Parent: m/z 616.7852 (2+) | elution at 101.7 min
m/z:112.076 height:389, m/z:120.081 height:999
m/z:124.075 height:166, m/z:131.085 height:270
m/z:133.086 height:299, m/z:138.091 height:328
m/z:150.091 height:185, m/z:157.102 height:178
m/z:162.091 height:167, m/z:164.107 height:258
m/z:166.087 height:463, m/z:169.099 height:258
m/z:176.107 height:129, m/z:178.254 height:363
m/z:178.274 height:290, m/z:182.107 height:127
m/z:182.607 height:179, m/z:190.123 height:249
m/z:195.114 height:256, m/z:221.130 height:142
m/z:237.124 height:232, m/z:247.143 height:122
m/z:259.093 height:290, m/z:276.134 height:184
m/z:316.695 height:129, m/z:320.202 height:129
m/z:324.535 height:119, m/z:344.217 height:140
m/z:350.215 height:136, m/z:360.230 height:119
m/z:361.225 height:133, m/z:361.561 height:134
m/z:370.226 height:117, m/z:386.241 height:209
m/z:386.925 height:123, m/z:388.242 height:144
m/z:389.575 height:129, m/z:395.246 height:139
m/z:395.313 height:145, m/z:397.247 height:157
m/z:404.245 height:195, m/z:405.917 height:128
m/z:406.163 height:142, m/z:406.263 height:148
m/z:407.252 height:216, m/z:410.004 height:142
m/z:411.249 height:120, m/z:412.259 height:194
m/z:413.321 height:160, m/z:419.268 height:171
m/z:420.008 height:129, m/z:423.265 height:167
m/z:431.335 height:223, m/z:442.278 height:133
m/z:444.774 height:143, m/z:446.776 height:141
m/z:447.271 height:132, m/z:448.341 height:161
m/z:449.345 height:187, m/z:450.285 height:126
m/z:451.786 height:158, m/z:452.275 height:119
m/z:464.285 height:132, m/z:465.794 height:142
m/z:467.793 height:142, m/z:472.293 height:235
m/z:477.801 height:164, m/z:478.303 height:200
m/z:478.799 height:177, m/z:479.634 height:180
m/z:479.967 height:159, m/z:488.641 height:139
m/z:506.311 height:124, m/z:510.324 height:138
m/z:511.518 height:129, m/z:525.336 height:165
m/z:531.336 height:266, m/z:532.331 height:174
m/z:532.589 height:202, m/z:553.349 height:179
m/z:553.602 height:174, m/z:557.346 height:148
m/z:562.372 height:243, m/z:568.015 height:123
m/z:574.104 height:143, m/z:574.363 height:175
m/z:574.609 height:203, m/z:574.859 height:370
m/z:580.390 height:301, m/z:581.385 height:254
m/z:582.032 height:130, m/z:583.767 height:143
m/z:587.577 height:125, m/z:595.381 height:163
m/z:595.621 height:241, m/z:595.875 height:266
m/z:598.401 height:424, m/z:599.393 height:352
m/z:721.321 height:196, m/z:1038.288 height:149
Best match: EEFFPAFQAF
Confidence: 0.90
Not ruled out: none close
Mods: none
Chemical formula: C62H77N11O16
Error: +0.7 ppm
Explained intensity: 12%
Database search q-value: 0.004
Source protein: Centrosomal protein of 70 kDa (CEP70, Q8NHQ1)
Protein positions: 560-569
Observed mass: 1231.556 Da
Residues whose order the peaks leave open: F4-A6, F7-Q8
Explained peaks:
120.08	immonium F
166.09	y1
259.09	b2
237.12	y2
721.32	b6
406.16	b3

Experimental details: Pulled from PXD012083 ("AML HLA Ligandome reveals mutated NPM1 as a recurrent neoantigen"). The sample was prepared from Homo sapiens. Prep note: protease digestion skipped. MS2 fragmentation method: HCD.